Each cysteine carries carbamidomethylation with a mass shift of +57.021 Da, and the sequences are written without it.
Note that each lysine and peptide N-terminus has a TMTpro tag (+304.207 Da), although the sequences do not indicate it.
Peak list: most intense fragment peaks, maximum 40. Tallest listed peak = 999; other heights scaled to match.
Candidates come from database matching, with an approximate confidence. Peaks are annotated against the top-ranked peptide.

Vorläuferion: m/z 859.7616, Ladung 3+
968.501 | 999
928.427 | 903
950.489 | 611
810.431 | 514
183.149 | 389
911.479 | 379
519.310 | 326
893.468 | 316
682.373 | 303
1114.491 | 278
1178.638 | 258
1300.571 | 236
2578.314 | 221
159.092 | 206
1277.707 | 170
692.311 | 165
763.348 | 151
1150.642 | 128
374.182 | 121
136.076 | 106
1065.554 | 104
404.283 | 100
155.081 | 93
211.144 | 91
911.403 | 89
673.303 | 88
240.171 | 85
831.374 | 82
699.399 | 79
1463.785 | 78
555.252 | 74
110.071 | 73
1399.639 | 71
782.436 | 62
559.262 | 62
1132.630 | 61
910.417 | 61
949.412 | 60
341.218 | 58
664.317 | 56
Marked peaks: 110.07 = immonium H, 136.08 = immonium Y, 155.08 = int GP, 159.09 = immonium W, 183.15 = int PI-CO, 211.14 = int PI, 374.18 = y3, 404.28 = b1, 519.31 = b2, 555.25 = int PGTNGQ, 559.26 = y5, 673.30 = y6, 682.37 = b3, 782.44 = a4, 810.43 = b4, 831.37 = y8, 893.47 = b5-H2O, 910.42 = y9-H2O, 911.40 = y9-NH3, 911.48 = b5, 928.43 = y9, 950.49 = b6-H2O, 968.50 = b6, 1065.55 = b7, 1114.49 = y11, 1150.64 = a8, 1178.64 = b8, 1277.71 = b9, 1300.57 = y12, 1399.64 = y13, 1463.79 = b10
Candidates:
  VDYQTGPIVWGEPGTNGQHAF, probability 99%
Theoretical neutral mass: 2576.2620 Da
Share of listed intensity explained: 89%
Cleavages seen: 15 of 20
Organism: Rattus norvegicus
Termini: one end was not made by the enzyme
Residues whose order the peaks leave open: G11-E12, G14-T15, G17-Q18, H19-F21

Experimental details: Sample species: Rattus norvegicus. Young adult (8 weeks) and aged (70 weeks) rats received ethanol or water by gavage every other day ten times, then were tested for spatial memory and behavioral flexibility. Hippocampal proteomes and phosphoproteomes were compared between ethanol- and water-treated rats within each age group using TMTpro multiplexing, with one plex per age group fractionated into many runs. Sample details: material: hippocampus; time: aged (70 weeks old at start); tmt mix: ethanol gavage and water gavage rats; fraction: 22. The digestion used trypsin. Spectrometer: Q Exactive HF.